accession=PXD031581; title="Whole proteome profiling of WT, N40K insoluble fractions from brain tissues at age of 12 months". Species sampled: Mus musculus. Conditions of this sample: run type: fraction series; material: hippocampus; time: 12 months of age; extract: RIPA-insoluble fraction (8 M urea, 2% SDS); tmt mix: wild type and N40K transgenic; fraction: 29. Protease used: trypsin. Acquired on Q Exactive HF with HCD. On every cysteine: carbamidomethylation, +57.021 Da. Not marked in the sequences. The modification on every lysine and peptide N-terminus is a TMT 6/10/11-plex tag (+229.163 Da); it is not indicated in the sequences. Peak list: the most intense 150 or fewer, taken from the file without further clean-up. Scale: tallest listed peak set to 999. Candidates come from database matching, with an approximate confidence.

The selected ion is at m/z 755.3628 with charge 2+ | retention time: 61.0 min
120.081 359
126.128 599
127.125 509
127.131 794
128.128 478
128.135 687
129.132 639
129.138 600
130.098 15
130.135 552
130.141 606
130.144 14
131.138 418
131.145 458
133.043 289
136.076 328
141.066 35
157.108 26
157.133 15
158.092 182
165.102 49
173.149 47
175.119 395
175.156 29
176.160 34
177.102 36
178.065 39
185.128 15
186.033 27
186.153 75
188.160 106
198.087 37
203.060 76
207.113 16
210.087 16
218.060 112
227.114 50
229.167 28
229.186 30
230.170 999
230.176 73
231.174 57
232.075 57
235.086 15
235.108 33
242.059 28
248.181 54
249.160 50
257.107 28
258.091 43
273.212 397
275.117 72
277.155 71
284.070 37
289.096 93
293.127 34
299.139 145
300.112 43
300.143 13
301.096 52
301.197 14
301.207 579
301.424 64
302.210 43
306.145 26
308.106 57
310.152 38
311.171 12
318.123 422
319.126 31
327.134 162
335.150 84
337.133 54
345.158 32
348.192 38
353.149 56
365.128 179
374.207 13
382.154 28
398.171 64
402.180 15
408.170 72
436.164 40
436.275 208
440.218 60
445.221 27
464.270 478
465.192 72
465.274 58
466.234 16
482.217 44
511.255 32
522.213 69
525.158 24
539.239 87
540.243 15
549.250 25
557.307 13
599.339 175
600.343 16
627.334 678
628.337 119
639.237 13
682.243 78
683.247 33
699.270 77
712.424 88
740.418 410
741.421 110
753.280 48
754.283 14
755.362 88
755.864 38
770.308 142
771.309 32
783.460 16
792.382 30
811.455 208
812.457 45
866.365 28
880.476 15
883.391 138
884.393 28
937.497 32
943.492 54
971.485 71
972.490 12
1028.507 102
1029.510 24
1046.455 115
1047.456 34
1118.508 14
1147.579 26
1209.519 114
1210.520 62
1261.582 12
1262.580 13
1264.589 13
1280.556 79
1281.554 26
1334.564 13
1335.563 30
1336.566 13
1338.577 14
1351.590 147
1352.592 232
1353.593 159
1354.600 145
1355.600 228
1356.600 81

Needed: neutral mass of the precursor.
A neutral mass of 1508.711 Da follows from (m/z − 1.00728) × 2.

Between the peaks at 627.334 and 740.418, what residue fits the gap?
It works out to 113.084, which fits leucine or isoleucine (L/I) (residue mass 113.084).

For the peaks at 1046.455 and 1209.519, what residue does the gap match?
Gap of 163.064 observed, consistent with residue mass 163.063 for tyrosine (Y).

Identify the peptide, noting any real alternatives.
AYYLACGFCR (99%)

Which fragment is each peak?
mz,ion
175.119,y1
335.150,y2
482.217,y3
539.239,y4
699.270,y5
770.308,y6
883.391,y7
1046.455,y8
1209.519,y9
301.207,b1
464.270,b2
627.334,b3
740.418,b4
811.455,b5
971.485,b6
1028.507,b7
157.108,y1-H2O
158.092,y1-NH3
318.123,y2-NH3
465.192,y3-NH3
522.213,y4-NH3
682.243,y5-NH3
753.280,y6-NH3
866.365,y7-NH3
273.212,a1
436.275,a2
599.339,a3
712.424,a4
783.460,a5
943.492,a6
755.362,prec^2+
157.133,LA-CO internal
185.128,LA internal
218.060,CG internal
232.075,AC internal
249.160,YL-CO internal
277.155,YL internal
289.096,ACG internal
299.139,YY-CO internal
308.106,FC internal
327.134,YY internal
345.158,LAC internal
348.192,YLA internal
365.128,CGF internal
402.180,LACG internal
436.164,ACGF internal
440.218,YYL internal
511.255,YYLA internal
525.158,CGFC internal
120.081,immonium F
133.043,immonium C(cam)
136.076,immonium Y
230.170,whole tag
126.128,reporter ion
127.125,reporter ion
127.131,reporter ion
128.128,reporter ion
128.135,reporter ion
129.132,reporter ion
129.138,reporter ion
130.135,reporter ion
130.141,reporter ion
130.144,reporter ion
131.138,reporter ion
131.145,reporter ion
231.174,whole tag iso1
300.143,YY-CO internal iso1
302.210,b1 iso1
319.126,y2-NH3 iso1
465.274,b2 iso1
540.243,y4 iso1
600.343,a3 iso1
628.337,b3 iso1
683.247,y5-NH3 iso1
741.421,b4 iso1
754.283,y6-NH3 iso1
755.864,prec^2+ iso1
771.309,y6 iso1
812.457,b5 iso1
884.393,y7 iso1
972.490,b6 iso1
1029.510,b7 iso1
1047.456,y8 iso1
1210.520,y9 iso1

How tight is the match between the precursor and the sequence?
Expected m/z 755.3626; deviation +0.2 ppm.